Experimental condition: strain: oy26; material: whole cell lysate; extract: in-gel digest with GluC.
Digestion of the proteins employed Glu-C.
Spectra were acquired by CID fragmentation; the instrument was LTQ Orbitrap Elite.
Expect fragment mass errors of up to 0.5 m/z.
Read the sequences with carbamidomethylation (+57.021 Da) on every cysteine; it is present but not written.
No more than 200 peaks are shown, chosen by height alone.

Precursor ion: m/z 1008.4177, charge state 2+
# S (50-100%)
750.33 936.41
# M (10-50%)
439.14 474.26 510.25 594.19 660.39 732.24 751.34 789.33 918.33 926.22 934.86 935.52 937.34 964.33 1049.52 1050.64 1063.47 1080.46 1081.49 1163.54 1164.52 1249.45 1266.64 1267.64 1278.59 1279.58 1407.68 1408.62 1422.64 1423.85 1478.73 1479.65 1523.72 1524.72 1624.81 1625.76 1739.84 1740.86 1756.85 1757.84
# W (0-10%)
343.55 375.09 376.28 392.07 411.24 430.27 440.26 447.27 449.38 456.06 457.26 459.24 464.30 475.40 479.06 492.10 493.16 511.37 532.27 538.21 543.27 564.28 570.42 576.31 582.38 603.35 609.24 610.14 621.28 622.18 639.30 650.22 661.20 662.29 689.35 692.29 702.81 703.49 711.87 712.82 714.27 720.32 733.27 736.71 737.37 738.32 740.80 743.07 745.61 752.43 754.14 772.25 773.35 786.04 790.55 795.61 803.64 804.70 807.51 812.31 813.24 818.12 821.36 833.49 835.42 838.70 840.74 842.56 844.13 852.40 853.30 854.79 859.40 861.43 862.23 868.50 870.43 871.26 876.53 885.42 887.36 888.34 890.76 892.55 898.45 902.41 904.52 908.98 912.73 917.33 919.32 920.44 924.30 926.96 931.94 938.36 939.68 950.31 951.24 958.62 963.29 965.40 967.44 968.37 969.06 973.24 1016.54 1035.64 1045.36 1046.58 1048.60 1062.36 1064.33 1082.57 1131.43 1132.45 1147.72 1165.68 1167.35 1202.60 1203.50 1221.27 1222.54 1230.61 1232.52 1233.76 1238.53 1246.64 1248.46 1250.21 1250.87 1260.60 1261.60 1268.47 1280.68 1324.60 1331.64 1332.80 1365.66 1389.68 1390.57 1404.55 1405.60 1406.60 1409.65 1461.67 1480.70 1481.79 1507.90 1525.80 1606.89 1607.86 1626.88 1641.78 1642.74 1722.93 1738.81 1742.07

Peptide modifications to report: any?
No, there is none to report.

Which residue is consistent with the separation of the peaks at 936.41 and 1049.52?
The spacing of 113.11 matches leucine or isoleucine (L/I), whose residue mass is 113.08.

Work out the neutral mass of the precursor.
Neutral mass: 2014.821 Da; formula: (m/z − 1.00728) × 2.

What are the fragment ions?
493.16 is y4 | 594.19 is y5 | 750.33 is y6 | 936.41 is y7 | 1049.52 is y8 | 1163.54 is y9 | 1278.59 is y10 | 1407.68 is y11 | 1478.73 is y12 | 1641.78 is y13 | 1756.85 is y14 | 375.09 is b3 | 538.21 is b4 | 609.24 is b5 | 738.32 is b6 | 853.30 is b7 | 967.44 is b8 | 1080.46 is b9 | 1266.64 is b10 | 1422.64 is b11 | 1523.72 is b12 | 1624.81 is b13 | 1739.84 is b14 | 576.31 is y5-H2O | 1260.60 is y10-H2O | 1261.60 is y10-NH3 | 1389.68 is y11-H2O | 1461.67 is y12-NH3 | 1738.81 is y14-H2O | 720.32 is b6-H2O | 835.42 is b7-H2O | 1063.47 is b9-NH3 | 1249.45 is b10-NH3 | 1405.60 is b11-NH3 | 510.25 is a4 | 610.14 is b5 iso1 | 751.34 is y6 iso1 | 937.34 is y7 iso1 | 968.37 is b8 iso1 | 1050.64 is y8 iso1 | 1064.33 is b9-NH3 iso1 | 1081.49 is b9 iso1 | 1164.52 is y9 iso1 | 1267.64 is b10 iso1 | 1279.58 is y10 iso1 | 1406.60 is b11-NH3 iso1 | 1408.62 is y11 iso1 | 1479.65 is y12 iso1 | 1524.72 is b12 iso1 | 1625.76 is b13 iso1 | 1642.74 is y13 iso1 | 1740.86 is b14 iso1 | 1757.84 is y14 iso1

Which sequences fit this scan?
1) VCDYAEDNLWRTTDEE	99%

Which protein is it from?
Methionine aminopeptidase 2 (fma2, O60085), residues 87 to 102.

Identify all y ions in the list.
y4, y5, y6, y7, y8, y9, y10, y11, y12, y13 and y14.

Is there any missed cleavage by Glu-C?
2 (after E6 and E15).

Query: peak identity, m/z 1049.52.
mz=1049.52; ion=y8; description=the last 8 residues (LWRTTDEE), charge 1+